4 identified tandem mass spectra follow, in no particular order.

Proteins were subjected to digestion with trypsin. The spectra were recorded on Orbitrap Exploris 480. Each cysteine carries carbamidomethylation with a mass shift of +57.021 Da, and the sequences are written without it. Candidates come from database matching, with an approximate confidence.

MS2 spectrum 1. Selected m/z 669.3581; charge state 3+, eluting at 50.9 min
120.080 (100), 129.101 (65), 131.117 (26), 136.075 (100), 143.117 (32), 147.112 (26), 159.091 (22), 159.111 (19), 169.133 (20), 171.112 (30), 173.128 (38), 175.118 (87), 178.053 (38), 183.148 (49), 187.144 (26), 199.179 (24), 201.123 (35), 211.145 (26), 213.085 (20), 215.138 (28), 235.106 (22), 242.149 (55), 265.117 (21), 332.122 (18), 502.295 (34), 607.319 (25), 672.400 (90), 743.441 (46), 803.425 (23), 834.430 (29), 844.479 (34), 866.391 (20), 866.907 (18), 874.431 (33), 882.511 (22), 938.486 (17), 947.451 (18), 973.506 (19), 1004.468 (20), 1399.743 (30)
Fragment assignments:
  175.118 y1
  242.149 b2
  502.295 y4
  607.319 b5
  672.400 y6
  743.441 y7
  803.425 b7
  844.479 y8
  874.431 y16-NH3++
  938.486 y17-NH3++
  1399.743 y13
Proposed sequence: LQVEHPVTEETAGIDLVR
Conf.: 0.90
Explained intensity: 34%; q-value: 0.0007; Measured neutral mass: 2005.052 Da; Residues whose order the peaks leave open: L1-Q2, V3-H5, P6-V7, T8-E10, G13-I14, D15-V17

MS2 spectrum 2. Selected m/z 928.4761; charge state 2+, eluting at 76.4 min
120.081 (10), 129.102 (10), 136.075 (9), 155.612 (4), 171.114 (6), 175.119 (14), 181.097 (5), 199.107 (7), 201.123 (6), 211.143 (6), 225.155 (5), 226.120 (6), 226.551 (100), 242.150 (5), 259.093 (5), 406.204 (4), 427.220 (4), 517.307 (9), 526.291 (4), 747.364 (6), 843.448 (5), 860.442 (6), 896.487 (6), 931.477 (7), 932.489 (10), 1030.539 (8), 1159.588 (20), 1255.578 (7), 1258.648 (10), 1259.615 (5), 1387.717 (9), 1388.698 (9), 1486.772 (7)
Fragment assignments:
  175.119 y1
  427.220 int(PTVE)
  517.307 y5
  747.364 y7
  860.442 y8
  931.477 y9
  1030.539 y10
  1159.588 y11
  1258.648 y12
  1387.717 y13
  1486.772 y14
Proposed sequence: GNPTVEVEVALDDGTIAR
Conf.: 0.99
Explained intensity: 30%; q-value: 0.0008; Measured neutral mass: 1854.938 Da; Residues whose order the peaks leave open: G1-T4, G14-A17

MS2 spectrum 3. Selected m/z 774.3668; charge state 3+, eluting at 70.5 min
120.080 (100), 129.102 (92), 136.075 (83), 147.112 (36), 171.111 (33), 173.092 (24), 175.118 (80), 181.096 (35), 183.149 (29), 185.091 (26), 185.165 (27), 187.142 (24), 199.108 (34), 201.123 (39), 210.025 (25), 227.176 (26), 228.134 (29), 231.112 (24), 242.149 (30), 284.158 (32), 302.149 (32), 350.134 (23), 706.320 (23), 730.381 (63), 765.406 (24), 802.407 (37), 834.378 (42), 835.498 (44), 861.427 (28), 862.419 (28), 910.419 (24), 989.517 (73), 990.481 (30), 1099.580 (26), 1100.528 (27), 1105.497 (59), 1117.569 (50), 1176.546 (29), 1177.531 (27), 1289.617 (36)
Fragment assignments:
  136.075 immonium Y
  175.118 y1
  228.134 int(AVG)
  706.320 b7
  730.381 y6
  834.378 b8
  861.427 y7
  990.481 y8
  1105.497 y9
  1176.546 y10
  1289.617 y11
Proposed sequence: MPSAVGYQPTLADEMGQLQER
Conf.: 0.90
Explained intensity: 32%; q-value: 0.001; Measured neutral mass: 2320.079 Da; Residues whose order the peaks leave open: M1-Y7, P9-T10, G16-E20

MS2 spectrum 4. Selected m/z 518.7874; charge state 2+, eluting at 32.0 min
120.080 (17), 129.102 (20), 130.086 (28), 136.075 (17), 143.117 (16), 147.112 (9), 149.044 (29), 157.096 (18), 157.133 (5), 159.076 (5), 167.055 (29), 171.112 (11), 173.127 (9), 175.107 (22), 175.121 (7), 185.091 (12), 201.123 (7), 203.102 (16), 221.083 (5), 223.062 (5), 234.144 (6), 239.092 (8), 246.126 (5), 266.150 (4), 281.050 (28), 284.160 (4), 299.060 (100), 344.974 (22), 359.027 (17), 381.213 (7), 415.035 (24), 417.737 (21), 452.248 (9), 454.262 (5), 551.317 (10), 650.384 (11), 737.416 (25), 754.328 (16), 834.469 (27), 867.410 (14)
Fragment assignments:
  120.080 immonium F
  129.102 y1-H2O
  130.086 y1-NH3
  147.112 y1
  175.107 a2
  185.091 b2-H2O
  203.102 b2
  234.144 y2
  266.150 int(PSV-H2O)
  284.160 int(PSV)
  381.213 y3
  417.737 y8++
  452.248 y4
  454.262 int(PSVVA)
  551.317 y5
  650.384 y6
  737.416 y7
  834.469 y8
Proposed sequence: TTPSVVAFSK
Conf.: 0.99
Explained intensity: 39%; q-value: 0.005; Measured neutral mass: 1035.560 Da; Residues whose order the peaks leave open: none